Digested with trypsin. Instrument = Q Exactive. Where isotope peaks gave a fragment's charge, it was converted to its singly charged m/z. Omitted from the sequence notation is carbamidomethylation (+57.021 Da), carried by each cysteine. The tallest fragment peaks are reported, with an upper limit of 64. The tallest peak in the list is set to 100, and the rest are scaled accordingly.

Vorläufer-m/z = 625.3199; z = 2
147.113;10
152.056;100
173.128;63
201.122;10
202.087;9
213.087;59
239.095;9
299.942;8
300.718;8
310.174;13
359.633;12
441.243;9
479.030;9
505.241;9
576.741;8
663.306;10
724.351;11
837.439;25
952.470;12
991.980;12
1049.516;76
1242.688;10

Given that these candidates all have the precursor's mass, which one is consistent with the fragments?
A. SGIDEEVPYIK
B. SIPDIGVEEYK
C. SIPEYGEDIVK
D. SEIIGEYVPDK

B
Counting the matched b and y ions gives 1 for A, 7 for B, 4 for C and 1 for D.

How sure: 0.99
Fragment annotation:
- y1 +K, 147.113
- y2 +Y, 310.174
- y6, 724.351
- y7 +I, 837.439
- y8 +D, 952.470
- y9 +P, 1049.516
- b2 +SI, 201.122
- a2, 173.128
- int(PD), 213.087